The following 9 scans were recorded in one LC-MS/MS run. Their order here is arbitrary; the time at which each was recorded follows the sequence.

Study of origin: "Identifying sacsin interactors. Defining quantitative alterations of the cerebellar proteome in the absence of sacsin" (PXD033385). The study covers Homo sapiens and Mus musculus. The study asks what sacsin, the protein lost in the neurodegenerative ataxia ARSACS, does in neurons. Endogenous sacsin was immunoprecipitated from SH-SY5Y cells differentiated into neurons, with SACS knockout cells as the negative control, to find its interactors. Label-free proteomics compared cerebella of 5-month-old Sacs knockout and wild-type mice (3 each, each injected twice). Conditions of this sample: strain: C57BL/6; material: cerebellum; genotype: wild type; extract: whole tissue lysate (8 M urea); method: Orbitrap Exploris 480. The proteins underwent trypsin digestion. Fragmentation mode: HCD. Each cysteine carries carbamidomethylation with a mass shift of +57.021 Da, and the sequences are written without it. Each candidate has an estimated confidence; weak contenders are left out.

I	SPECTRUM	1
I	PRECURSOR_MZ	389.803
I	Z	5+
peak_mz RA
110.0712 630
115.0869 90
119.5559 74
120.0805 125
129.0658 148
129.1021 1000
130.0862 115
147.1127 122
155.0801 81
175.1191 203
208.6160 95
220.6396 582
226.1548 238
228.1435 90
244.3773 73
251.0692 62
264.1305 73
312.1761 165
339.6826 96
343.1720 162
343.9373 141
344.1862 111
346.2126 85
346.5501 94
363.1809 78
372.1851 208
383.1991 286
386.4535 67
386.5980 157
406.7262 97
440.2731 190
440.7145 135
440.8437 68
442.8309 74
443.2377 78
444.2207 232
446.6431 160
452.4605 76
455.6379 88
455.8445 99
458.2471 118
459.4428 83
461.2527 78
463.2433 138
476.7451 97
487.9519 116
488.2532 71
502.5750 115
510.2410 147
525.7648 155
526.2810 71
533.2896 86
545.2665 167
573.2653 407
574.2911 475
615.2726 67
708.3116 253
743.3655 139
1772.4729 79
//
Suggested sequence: ARDTEPKPGLHGMDHRK - 99%
Ions assigned: imm H at 110.0712; y1-H2O at 129.1021; y1-NH3 at 130.0862; y1 at 147.1127; int PG at 155.0801; y3²⁺ at 220.6396; int PK at 226.1548; b2 at 228.1435; b3 at 343.1720; y6-H2O²⁺ at 363.1809; y6²⁺ at 372.1851; y10³⁺ at 383.1991; y3 at 440.2731; y7²⁺ at 440.7145; b4 at 444.2207; y12³⁺ at 458.2471; b9²⁺ at 476.7451; y8-H2O²⁺ at 488.2532; b14³⁺ at 502.5750; y9²⁺ at 525.7648; b10²⁺ at 533.2896; a5 at 545.2665; b5 at 573.2653; y10²⁺ at 574.2911; y6 at 743.3655
Recorded at 12.7 min

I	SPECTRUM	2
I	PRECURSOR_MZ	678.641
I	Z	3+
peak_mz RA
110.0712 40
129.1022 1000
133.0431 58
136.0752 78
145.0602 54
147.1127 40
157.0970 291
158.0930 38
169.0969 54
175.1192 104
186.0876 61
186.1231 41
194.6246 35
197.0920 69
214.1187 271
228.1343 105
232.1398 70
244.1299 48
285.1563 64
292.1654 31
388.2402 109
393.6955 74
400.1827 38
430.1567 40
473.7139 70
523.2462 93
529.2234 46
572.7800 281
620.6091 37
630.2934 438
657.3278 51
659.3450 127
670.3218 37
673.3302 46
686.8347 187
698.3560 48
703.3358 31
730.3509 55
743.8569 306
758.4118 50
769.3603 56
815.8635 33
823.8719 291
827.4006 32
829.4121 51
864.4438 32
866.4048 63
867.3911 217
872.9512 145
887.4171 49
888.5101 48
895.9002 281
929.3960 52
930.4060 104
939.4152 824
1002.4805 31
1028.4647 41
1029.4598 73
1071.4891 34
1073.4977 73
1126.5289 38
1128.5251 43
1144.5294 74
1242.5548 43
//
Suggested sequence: GVSGSCNIDVVCPEGDGRR - 99%
Ions assigned: a2 at 129.1022; imm C(cam) at 133.0431; int SG at 145.0602; b2 at 157.0970; y1-NH3 at 158.0930; y1 at 175.1192; y3²⁺ at 194.6246; int NI at 228.1343; b3 at 244.1299; y3 at 388.2402; y7²⁺ at 393.6955; y8²⁺ at 473.7139; y9²⁺ at 523.2462; y10²⁺ at 572.7800; y11²⁺ at 630.2934; y12²⁺ at 686.8347; y13²⁺ at 743.8569; y7-NH3 at 769.3603; y14²⁺ at 823.8719; y15²⁺ at 867.3911; y16²⁺ at 895.9002; y8-NH3 at 929.3960; b18²⁺ at 930.4060; y17²⁺ at 939.4152; y9-NH3 at 1028.4647; y11-NH3 at 1242.5548
Recorded at 30.5 min

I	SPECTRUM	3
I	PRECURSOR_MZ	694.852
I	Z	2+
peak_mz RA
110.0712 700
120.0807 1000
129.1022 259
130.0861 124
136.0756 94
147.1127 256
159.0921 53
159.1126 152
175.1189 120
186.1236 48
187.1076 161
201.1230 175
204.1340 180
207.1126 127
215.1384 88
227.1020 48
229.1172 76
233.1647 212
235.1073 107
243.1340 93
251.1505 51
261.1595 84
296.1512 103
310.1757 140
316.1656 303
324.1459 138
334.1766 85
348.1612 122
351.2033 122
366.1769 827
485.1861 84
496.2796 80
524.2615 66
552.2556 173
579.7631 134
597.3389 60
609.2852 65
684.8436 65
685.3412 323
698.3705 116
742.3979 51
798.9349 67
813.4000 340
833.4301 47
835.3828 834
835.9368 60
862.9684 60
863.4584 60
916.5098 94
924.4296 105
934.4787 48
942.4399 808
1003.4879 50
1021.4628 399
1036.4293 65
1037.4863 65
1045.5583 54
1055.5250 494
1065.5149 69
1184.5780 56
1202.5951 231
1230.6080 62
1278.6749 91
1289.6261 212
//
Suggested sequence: VSFLEDTTSVYK - 99%
Ions assigned: imm F at 120.0807; y1-H2O at 129.1022; y1-NH3 at 130.0861; imm Y at 136.0756; y1 at 147.1127; a2 at 159.1126; b2 at 187.1076; int SF-CO at 207.1126; int LE-CO at 215.1384; int FL-CO at 233.1647; int SF at 235.1073; int LE at 243.1340; int FL at 261.1595; y2 at 310.1757; b3-H2O at 316.1656; b3 at 334.1766; y4 at 496.2796; y6 at 698.3705; y7 at 813.4000; y8-H2O at 924.4296; y8 at 942.4399; y9 at 1055.5250; y10-H2O at 1184.5780; y10 at 1202.5951; y11 at 1289.6261
Recorded at 50.6 min

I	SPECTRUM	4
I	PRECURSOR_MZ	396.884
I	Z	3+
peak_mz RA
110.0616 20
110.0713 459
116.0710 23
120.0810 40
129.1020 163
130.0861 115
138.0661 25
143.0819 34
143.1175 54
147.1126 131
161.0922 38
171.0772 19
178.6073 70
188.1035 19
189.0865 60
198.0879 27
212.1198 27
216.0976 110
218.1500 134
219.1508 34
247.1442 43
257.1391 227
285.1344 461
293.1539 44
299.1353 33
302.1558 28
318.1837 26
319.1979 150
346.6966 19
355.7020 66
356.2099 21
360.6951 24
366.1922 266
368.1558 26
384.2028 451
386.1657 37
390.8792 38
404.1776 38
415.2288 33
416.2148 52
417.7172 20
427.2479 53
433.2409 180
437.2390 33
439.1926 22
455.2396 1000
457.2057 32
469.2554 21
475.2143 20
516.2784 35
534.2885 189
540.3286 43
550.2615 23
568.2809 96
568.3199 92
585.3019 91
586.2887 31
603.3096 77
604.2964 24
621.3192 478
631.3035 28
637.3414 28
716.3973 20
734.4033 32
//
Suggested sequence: HFVALSTNTAK - 99%
Ions assigned: imm H at 110.0713; imm F at 120.0810; y1-H2O at 129.1020; y1-NH3 at 130.0861; y1 at 147.1126; int ST-CO at 161.0922; int ST-H2O at 171.0772; int TN-CO at 188.1035; int ST at 189.0865; int TN-H2O at 198.0879; int TN at 216.0976; y2 at 218.1500; int FV-CO at 219.1508; int FV at 247.1442; a2 at 257.1391; b2 at 285.1344; y6-H2O²⁺ at 302.1558; int FVA at 318.1837; y3 at 319.1979; a3 at 356.2099; b3-H2O at 366.1922; b3 at 384.2028; prec-H2O³⁺ at 390.8792; int STNT at 404.1776; y4-H2O at 415.2288; y4-NH3 at 416.2148; a4 at 427.2479; y4 at 433.2409; b4 at 455.2396; y5-H2O at 516.2784; y5 at 534.2885; a5 at 540.3286; b5 at 568.3199; y6-H2O at 603.3096; y6-NH3 at 604.2964; y6 at 621.3192; b6-H2O at 637.3414; y7-H2O at 716.3973; y7 at 734.4033
Recorded at 22.7 min

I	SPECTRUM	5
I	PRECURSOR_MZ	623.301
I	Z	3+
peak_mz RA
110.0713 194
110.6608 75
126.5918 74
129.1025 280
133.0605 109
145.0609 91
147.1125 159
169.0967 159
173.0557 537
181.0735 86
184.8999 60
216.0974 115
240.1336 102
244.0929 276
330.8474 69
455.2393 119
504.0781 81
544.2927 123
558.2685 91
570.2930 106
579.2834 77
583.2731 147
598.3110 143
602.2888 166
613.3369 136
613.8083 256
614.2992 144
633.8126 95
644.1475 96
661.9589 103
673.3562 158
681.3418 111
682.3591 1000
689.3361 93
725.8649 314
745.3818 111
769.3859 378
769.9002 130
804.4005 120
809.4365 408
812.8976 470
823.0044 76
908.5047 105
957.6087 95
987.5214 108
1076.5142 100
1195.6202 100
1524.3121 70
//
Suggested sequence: DGASSSPAASEVPSRGQHK - 99%
Ions assigned: imm H at 110.0713; y1-H2O at 129.1025; a2 at 145.0609; y1 at 147.1125; int PA at 169.0967; b2 at 173.0557; a3 at 216.0974; int PAA at 240.1336; b3 at 244.0929; y11²⁺ at 598.3110; y13-H2O²⁺ at 673.3562; y13²⁺ at 682.3591; y14²⁺ at 725.8649; y15²⁺ at 769.3859; y16-NH3²⁺ at 804.4005; y7 at 809.4365; y16²⁺ at 812.8976; y8 at 908.5047; y11 at 1195.6202
Recorded at 15.8 min

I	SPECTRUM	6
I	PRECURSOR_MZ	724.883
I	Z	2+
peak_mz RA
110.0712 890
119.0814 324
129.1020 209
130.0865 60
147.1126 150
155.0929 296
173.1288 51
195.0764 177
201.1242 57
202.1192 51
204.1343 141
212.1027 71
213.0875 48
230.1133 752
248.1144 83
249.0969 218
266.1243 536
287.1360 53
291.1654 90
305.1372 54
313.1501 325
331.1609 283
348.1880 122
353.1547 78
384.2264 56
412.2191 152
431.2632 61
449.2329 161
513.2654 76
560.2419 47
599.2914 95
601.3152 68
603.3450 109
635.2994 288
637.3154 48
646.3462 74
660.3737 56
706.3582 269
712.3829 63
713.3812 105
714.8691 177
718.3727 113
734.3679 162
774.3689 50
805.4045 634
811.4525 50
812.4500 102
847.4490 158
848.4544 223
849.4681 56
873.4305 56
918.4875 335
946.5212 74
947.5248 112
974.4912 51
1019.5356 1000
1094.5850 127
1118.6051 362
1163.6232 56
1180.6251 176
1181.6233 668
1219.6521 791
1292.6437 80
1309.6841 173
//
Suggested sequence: TQTVTISDTANAVK - 99%
Ions assigned: y1-H2O at 129.1020; y1-NH3 at 130.0865; y1 at 147.1126; int TV-CO at 173.1288; int TV at 201.1242; a2 at 202.1192; b2-H2O at 212.1027; b2-NH3 at 213.0875; b2 at 230.1133; int TAN at 287.1360; b3-H2O at 313.1501; b3 at 331.1609; b4-H2O at 412.2191; y4 at 431.2632; b5-H2O at 513.2654; y6 at 603.3450; b7-H2O at 713.3812; y7 at 718.3727; y8 at 805.4045; y9 at 918.4875; y10 at 1019.5356; y11 at 1118.6051; y12 at 1219.6521
Recorded at 30.0 min

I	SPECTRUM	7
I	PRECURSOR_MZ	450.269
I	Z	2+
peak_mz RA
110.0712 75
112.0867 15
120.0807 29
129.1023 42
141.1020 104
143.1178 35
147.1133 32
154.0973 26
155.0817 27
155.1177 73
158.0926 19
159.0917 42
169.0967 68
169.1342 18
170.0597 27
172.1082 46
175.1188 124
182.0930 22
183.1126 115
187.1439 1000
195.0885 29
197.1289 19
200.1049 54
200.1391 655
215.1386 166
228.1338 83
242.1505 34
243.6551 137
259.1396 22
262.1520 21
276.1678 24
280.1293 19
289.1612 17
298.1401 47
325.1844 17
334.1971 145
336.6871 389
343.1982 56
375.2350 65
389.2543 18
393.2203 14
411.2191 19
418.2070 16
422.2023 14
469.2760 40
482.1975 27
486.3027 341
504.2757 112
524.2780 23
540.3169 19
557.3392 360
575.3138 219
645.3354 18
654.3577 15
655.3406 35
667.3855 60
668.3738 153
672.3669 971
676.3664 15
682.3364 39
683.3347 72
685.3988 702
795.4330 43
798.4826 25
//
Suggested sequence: TLQAPLTR - 99%
Ions assigned: imm R-NH3 at 112.0867; int AP-CO at 141.1020; y1-NH3 at 158.0926; int AP at 169.0967; int QA-CO at 172.1082; y1 at 175.1188; a2 at 187.1439; b2-H2O at 197.1289; int QA at 200.1049; b2 at 215.1386; int LQ at 242.1505; y4²⁺ at 243.6551; y2-NH3 at 259.1396; y2 at 276.1678; b3-H2O at 325.1844; y6-H2O²⁺ at 334.1971; b3 at 343.1982; y3 at 389.2543; y4-NH3 at 469.2760; y4 at 486.3027; y5-NH3 at 540.3169; y5 at 557.3392; y6-H2O at 667.3855; y6-NH3 at 668.3738; y6 at 685.3988; y7 at 798.4826
Likely interfering peptide: NLPAEISR [z=2] - b2 at 228.1338; y2 at 262.1520; y3 at 375.2350; y4 at 504.2757; y5 at 575.3138; y6 at 672.3669
Recorded at 25.9 min

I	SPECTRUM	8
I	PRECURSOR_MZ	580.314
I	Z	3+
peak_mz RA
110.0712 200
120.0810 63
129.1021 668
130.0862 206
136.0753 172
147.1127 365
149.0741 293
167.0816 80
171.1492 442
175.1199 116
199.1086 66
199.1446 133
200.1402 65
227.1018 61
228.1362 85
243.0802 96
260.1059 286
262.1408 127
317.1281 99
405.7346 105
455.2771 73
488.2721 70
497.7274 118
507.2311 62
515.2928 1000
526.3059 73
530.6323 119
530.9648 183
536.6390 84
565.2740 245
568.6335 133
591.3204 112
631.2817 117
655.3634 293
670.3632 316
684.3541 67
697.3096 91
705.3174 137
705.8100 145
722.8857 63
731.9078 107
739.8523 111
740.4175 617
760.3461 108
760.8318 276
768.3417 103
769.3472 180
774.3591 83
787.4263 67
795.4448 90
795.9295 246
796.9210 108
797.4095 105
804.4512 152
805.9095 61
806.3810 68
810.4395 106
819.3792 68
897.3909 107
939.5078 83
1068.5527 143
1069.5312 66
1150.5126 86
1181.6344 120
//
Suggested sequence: MQGIKLEEQRPGPQK - 99%
Ions assigned: y1-H2O at 129.1021; y1-NH3 at 130.0862; y1 at 147.1127; b2-NH3 at 243.0802; b2 at 260.1059; b3 at 317.1281; y7²⁺ at 405.7346; y5 at 526.3059; y14³⁺ at 536.6390; y10²⁺ at 591.3204; y11²⁺ at 655.3634; b12²⁺ at 684.3541; y13-NH3²⁺ at 731.9078; y13²⁺ at 740.4175; y14-H2O²⁺ at 795.4448; y14-NH3²⁺ at 795.9295; b14²⁺ at 796.9210; y14²⁺ at 804.4512; y8 at 939.5078; y9 at 1068.5527; y10 at 1181.6344
Recorded at 23.6 min

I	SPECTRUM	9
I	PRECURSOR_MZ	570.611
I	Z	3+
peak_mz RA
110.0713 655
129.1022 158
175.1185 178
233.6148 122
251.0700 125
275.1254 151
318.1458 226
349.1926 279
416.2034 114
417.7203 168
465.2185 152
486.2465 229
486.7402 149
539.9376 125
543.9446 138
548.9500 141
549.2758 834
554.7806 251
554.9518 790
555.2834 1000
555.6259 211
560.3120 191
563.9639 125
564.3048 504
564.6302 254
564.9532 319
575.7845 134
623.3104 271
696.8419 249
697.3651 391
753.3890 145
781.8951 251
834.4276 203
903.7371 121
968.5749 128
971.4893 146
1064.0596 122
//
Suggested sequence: M[+15.9949]GLFHHHHHQGLSR - 99%
Ions assigned: imm H at 110.0713; y1 at 175.1185; int HH at 275.1254; b3 at 318.1458; y6²⁺ at 349.1926; y7²⁺ at 417.7203; b4 at 465.2185; y8²⁺ at 486.2465; prec-CH4SO³⁺ at 549.2758; y9²⁺ at 554.7806; y5 at 560.3120; y10²⁺ at 623.3104; y11²⁺ at 696.8419; y6 at 697.3651; y12²⁺ at 753.3890; y13²⁺ at 781.8951; y7 at 834.4276; y8 at 971.4893
Recorded at 12.3 min